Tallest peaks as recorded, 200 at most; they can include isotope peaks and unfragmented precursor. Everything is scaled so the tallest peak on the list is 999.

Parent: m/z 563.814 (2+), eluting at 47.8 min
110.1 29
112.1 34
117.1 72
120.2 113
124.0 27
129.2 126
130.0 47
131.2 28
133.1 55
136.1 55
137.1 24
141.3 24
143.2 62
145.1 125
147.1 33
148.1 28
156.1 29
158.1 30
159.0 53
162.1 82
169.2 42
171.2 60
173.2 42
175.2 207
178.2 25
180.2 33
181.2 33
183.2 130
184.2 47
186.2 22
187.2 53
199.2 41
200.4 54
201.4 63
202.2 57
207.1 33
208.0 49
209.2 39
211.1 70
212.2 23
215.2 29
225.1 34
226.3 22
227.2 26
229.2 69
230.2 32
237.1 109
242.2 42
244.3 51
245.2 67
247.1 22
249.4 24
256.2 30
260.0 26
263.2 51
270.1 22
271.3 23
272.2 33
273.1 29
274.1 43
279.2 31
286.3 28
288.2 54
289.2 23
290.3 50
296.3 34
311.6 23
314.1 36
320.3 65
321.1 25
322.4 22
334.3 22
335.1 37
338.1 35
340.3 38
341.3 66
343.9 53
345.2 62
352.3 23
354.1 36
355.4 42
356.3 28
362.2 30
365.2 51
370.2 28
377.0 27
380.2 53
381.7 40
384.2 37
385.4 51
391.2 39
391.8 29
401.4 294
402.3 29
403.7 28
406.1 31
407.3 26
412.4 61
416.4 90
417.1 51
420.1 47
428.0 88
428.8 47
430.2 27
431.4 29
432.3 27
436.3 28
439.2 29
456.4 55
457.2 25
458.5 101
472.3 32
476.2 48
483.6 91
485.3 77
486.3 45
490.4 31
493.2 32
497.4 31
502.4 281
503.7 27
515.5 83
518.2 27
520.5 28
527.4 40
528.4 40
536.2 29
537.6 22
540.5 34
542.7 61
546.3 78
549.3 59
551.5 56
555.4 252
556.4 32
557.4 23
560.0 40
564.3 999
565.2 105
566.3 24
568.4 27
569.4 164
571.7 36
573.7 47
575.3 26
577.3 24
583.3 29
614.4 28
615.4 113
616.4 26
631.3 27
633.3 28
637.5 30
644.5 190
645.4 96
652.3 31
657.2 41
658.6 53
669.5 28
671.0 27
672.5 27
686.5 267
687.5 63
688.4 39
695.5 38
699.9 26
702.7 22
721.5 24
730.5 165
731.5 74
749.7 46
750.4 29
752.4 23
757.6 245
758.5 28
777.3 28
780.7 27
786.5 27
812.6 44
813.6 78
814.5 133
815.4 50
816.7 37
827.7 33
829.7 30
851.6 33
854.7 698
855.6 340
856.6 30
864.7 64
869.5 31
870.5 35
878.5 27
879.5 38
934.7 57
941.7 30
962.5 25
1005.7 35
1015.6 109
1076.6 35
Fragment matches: 175.2: y1, 288.2: y2, 416.4: y3, 515.5: y4, 644.5: y5, 757.6: y6, 854.7: y7, 428.0: y7++, 145.1: b2, 256.2: b3-NH3, 352.3: b4-H2O, 117.1: a2, 245.2: a3, 645.4: y5 M+1, 758.5: y6 M+1, 855.6: y7 M+1
Candidate peptides: {"SGQPIEVQIR": "very strong, 99%"}
Modified residues: none | Chemical formula: C48H83N15O16 | Monoisotopic mass: 1125.6142 Da | Intensity explained: 20% | Protein: GTP pyrophosphokinase (DR_1838, Q9RTC7) | Organism: Deinococcus radiodurans | Neutral mass: 1125.613 Da | Order not shown by the fragments: S1-G2

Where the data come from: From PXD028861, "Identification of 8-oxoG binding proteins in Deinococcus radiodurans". The specimen is from Deinococcus radiodurans R1 = ATCC 13939 = DSM 20539. Recorded for this sample: strain: R1 (ATCC 13939); material: whole-cell lysate; genotype: wild type; treatment: 8-oxoG-modified RNA bait; medium: TGY; time: harvested at OD600 0.8; extract: RNA affinity pull-down eluate. The digestion used trypsin. Note that fragmentation was by HCD. Low-resolution MS/MS; allow 0.5 m/z on fragment masses.